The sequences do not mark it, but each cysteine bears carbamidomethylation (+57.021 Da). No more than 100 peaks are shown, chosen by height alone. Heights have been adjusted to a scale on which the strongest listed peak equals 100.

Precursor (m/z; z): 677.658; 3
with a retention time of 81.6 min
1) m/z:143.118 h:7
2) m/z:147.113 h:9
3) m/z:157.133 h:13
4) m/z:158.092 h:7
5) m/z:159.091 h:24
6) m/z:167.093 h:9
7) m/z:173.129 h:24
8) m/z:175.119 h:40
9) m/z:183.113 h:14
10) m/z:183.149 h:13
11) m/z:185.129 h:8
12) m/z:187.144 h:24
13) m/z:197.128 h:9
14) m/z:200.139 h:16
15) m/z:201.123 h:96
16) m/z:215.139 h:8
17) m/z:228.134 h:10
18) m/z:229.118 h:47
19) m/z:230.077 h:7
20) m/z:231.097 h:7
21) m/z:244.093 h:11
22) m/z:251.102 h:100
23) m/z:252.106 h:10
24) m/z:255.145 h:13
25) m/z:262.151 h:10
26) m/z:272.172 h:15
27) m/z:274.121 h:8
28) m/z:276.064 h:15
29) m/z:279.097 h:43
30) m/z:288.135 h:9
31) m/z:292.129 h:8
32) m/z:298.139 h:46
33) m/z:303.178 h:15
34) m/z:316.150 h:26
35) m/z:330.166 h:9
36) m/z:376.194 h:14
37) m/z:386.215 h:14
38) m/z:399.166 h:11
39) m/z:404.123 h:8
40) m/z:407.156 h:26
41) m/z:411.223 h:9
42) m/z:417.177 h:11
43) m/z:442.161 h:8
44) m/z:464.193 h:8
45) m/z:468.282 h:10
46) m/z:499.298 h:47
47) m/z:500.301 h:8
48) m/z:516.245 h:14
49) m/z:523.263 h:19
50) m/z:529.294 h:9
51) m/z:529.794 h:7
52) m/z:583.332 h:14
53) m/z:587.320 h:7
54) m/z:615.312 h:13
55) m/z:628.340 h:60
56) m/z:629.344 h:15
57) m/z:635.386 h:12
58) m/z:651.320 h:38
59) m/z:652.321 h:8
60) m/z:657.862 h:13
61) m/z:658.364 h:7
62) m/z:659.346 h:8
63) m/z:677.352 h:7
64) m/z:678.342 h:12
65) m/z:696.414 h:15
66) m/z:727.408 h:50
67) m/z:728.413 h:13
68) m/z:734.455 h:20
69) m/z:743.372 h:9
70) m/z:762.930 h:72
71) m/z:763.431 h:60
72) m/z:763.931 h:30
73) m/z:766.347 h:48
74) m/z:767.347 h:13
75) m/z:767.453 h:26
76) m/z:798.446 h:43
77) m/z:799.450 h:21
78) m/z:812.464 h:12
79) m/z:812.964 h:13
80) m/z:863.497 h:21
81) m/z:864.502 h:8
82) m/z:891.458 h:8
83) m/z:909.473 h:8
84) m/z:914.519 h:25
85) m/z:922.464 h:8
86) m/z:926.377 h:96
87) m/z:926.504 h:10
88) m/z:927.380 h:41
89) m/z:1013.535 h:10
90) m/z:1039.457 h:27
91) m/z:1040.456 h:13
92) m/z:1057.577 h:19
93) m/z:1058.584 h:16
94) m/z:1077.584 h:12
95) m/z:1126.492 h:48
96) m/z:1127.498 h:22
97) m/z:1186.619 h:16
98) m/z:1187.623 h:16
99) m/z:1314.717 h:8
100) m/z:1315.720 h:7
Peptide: WTEVVQDCSQAVELNPR, confident
Formula: C86H135N25O30S; Share of listed intensity explained: 24%; Backbone bonds with an ion: 14 of 16; Order not shown by the fragments: W1-T2, D7-C8
Annotated peaks: 158.092 is y1-NH3, 159.091 is immonium W, 175.119 is y1, 255.145 is y2-NH3, 272.172 is y2, 288.135 is b2, 330.166 is internal TEV, 386.215 is y3, 399.166 is b3-H2O, 404.123 is internal QDC, 417.177 is b3, 499.298 is y4, 500.301 is y4 isotope, 516.245 is b4, 587.320 is a5, 615.312 is b5, 628.340 is y5, 629.344 is y5 isotope, 727.408 is y6, 728.413 is y6 isotope, 743.372 is b6, 798.446 is y7, 799.450 is y7 isotope, 909.473 is y8-NH3, 926.504 is y8, 1013.535 is y9

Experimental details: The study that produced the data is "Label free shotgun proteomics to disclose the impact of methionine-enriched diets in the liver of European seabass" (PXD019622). Source species: Dicentrarchus labrax. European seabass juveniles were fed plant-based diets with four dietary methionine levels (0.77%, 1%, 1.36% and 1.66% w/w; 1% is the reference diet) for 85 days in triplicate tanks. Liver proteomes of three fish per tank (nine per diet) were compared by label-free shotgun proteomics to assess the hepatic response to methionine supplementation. Sample conditions: material: liver; time: 85 days of feeding. Protease for the digest: trypsin. Instrument = Q Exactive.